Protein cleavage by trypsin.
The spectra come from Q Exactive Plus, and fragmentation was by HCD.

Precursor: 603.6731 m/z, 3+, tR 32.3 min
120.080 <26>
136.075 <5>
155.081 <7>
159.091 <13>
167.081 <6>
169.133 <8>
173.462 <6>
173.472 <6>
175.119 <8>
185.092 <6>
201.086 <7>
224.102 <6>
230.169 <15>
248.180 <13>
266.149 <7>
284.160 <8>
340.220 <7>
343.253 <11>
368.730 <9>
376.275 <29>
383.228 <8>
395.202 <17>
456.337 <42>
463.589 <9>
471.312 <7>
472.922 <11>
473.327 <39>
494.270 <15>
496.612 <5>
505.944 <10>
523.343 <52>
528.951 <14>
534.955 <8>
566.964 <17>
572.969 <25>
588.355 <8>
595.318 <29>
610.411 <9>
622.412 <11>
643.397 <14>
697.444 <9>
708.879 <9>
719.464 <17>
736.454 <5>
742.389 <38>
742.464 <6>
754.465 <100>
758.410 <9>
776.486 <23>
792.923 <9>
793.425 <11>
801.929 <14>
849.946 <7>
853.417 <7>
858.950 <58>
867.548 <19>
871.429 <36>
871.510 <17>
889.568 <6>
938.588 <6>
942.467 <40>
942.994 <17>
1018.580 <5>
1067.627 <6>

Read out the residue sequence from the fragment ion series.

The precursor at m/z 603.6731 with charge 3+ has a neutral mass of 1807.997 Da.

Start at 19.018 (water plus a proton) and follow the y series from the C-terminus:
y1 175.119: +156.101 = R
y3 395.202: +220.083 = possibly G + Y
y4 494.270: +99.068 = V
y5 595.318: +101.048 = T
y6 742.389: +147.071 = F
y7 871.429: +129.040 = E
y8 942.467: +71.038 = A
MH+ minus the last y ion: 866.54 = a gap that this step does not resolve

b-ion ladder, read starting at the N-terminus, from a single proton (1.007):
b1 343.253: +342.246 = L/I with the terminal +229.16
b2 456.337: +113.084 = L/I
b4 610.411: +154.074 = possibly G + P
b5 697.444: +87.033 = S
b6 754.465: +57.021 = G
b7 867.548: +113.083 = L/I
b8 938.588: +71.040 = A
b9 1067.627: +129.039 = E

These singly charged ions give only part of the sequence: [TMT6plex]-LL[154.074 Da]SGLAEFTV[220.083 Da]R. Read L as L or I.

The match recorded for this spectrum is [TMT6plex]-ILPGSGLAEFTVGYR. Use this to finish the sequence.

Gap 154.074 -> PG (154.074)
Gap 220.083 -> GY (220.085)
Calculated mass 1808.004 Da; observed 1807.997 Da.

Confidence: 0.99
Assigned peaks:
* 120.08 = immonium F
* 136.08 = immonium Y
* 155.08 = PG internal
* 175.12 = y1
* 201.09 = AE internal
* 230.17 = intact tag
* 343.25 = b1
* 395.20 = y3
* 456.34 = b2
* 494.27 = y4
* 595.32 = y5
* 610.41 = b4
* 697.44 = b5
* 736.45 = b6-H2O
* 742.39 = y6
* 754.47 = b6
* 853.42 = y7-H2O
* 867.55 = b7
* 871.43 = y7
* 938.59 = b8
* 942.47 = y8
* 1067.63 = b9